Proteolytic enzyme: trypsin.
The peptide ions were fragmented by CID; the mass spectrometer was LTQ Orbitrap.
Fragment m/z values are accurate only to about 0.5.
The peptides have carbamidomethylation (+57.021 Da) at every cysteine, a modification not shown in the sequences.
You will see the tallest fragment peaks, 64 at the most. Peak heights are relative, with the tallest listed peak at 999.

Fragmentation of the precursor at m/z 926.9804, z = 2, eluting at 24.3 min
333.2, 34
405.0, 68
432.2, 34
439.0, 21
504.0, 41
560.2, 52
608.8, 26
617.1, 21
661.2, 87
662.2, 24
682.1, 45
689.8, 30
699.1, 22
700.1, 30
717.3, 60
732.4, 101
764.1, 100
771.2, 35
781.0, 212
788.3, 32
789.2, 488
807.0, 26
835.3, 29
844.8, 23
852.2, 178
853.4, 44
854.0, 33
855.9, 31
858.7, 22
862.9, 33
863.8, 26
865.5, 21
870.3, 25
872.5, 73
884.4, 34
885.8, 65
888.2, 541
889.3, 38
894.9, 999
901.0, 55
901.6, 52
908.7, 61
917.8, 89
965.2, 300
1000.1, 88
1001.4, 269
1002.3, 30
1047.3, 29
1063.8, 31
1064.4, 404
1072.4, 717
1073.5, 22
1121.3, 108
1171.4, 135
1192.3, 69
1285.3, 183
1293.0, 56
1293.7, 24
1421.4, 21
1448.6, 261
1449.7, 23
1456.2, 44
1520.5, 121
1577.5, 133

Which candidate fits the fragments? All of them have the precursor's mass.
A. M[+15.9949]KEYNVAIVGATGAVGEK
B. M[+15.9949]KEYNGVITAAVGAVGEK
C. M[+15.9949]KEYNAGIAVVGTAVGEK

Candidate A. b and y ion matches: 25 for A, 15 for B and 15 for C.

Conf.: 0.99
Ion assignments:
m/z 405.0: b3
m/z 432.2: y4
m/z 560.2: y6
m/z 661.2: y7
m/z 662.2: y7 M+1
m/z 682.1: b5
m/z 732.4: y8
m/z 764.1: b6-NH3
m/z 771.2: y9-H2O
m/z 781.0: b6
m/z 789.2: y9
m/z 835.3: b7-NH3
m/z 852.2: b7
m/z 870.3: y10-H2O
m/z 888.2: y10
m/z 889.3: y10 M+1
m/z 917.8: prec-H2O^2+
m/z 965.2: b8
m/z 1001.4: y11
m/z 1002.3: y11 M+1
m/z 1047.3: b9-NH3
m/z 1064.4: b9
m/z 1072.4: y12
m/z 1073.5: y12 M+1
m/z 1121.3: b10
m/z 1171.4: y13
m/z 1192.3: b11
m/z 1285.3: y14
m/z 1421.4: b14
m/z 1448.6: y15
m/z 1449.7: y15 M+1
m/z 1520.5: b15
m/z 1577.5: b16 or y16